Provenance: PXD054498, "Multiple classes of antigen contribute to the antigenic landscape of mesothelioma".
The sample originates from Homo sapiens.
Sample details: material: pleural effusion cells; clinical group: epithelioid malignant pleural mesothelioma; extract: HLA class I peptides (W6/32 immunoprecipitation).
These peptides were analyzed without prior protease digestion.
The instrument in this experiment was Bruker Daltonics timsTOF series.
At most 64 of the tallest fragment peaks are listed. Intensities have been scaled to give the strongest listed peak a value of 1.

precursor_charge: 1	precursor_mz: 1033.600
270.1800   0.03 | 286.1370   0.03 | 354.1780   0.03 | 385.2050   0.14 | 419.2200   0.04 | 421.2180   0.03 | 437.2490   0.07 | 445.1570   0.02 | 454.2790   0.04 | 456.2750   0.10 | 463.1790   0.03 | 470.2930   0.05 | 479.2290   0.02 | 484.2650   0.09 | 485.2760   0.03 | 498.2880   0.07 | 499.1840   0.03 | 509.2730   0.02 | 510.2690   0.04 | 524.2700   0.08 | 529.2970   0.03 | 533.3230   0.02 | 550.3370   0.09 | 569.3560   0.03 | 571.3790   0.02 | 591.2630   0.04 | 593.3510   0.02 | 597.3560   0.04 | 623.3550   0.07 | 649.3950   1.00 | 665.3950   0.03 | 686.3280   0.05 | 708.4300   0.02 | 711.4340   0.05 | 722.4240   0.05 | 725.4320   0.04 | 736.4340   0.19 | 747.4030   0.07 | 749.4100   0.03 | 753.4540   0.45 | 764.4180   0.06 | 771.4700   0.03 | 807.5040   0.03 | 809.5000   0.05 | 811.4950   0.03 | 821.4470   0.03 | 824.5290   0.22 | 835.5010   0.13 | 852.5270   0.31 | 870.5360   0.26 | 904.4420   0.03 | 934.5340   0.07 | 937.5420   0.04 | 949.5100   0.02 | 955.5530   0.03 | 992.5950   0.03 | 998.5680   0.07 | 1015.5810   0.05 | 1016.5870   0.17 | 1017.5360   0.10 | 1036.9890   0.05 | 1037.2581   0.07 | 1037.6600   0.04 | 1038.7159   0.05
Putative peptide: VIGDVIRVY, probability 99%
Chemical formula: C48H80N12O13
Monoisotopic mass: 1032.5968 Da
Share of listed intensity explained: 64%
Bond coverage: 8 of 8
Neutral mass: 1032.593 Da
Labelled peaks:
649.3950 → y5
753.4540 → b7
852.5270 → b8
824.5290 → a8
736.4340 → b7-NH3
1016.5870 → precursor-NH3
385.2050 → b4
835.5010 → b8-NH3
456.2750 → a5
484.2650 → b5
550.3370 → y4
934.5340 → y8
437.2490 → y3
747.4030 → y6-NH3
764.4180 → y6
1015.5810 → precursor-H2O
597.3560 → b6
821.4470 → y7
286.1370 → int(IGD)
485.2760 → b5 M+1
569.3560 → a6
270.1800 → b3